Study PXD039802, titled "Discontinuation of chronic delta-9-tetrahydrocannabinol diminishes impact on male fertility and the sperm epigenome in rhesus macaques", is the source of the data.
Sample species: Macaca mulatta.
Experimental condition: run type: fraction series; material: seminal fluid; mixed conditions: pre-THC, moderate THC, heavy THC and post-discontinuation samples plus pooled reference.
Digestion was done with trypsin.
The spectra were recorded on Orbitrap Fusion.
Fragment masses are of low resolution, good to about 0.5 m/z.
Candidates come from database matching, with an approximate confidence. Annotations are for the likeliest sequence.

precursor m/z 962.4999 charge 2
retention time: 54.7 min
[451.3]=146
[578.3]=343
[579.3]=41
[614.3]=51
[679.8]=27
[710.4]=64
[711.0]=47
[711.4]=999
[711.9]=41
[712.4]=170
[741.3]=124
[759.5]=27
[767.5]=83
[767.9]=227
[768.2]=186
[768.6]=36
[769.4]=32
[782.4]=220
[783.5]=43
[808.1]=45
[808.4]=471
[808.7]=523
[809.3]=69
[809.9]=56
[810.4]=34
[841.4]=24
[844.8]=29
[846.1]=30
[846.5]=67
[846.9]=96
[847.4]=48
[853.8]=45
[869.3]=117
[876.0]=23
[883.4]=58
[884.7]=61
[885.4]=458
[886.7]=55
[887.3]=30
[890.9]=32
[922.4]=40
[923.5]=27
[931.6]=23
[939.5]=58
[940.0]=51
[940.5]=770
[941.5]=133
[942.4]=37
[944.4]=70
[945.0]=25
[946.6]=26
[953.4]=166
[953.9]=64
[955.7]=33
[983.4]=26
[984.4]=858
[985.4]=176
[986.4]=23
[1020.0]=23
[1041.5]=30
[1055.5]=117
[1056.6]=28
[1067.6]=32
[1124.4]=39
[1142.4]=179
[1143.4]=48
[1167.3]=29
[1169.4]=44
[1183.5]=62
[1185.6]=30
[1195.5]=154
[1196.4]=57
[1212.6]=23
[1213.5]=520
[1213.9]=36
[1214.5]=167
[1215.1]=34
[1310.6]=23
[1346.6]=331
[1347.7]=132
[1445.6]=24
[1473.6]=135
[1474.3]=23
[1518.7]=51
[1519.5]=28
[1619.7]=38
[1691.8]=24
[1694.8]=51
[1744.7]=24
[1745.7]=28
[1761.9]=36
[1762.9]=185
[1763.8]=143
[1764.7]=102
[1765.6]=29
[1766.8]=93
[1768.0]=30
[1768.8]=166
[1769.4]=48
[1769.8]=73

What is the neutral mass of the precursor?
From (m/z − 1.00728) × 2 we get 1922.985 Da.

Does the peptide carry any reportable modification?
Yes. Modification(s): a TMTpro tag on the N-terminus and a TMTpro tag on K12.

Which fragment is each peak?
451.3: y1; 614.3: y2; 711.4: y3; 782.4: y4; 883.4: y5; 940.5: y6; 1055.5: y7; 1183.5: y8; 1346.6: y9; 1518.7: y11; 578.3: b3; 741.3: b4; 869.3: b5; 984.4: b6; 1041.5: b7; 1142.4: b8; 1213.5: b9; 1310.6: b10; 1473.6: b11; 922.4: y6-18; 1124.4: b8-18; 1195.5: b9-18; 841.4: a5; 1185.6: a9; 953.4: prec-18^2; 579.3: b3 13C; 783.5: y4 13C; 941.5: y6 13C; 985.4: b6 13C; 1056.6: y7 13C; 1143.4: b8 13C; 1196.4: b9-18 13C; 1347.7: y9 13C; 1519.5: y11 13C

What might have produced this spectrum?
[TMTpro]-TGDYQDGTAPYK[TMTpro] 99%

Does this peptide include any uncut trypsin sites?
None.

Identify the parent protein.
Protein-glutamine gamma-glutamyltransferase 4 (TGM4, A0A5F8AHV0), residues 234 to 245; it is shared, with other genes numbering 1.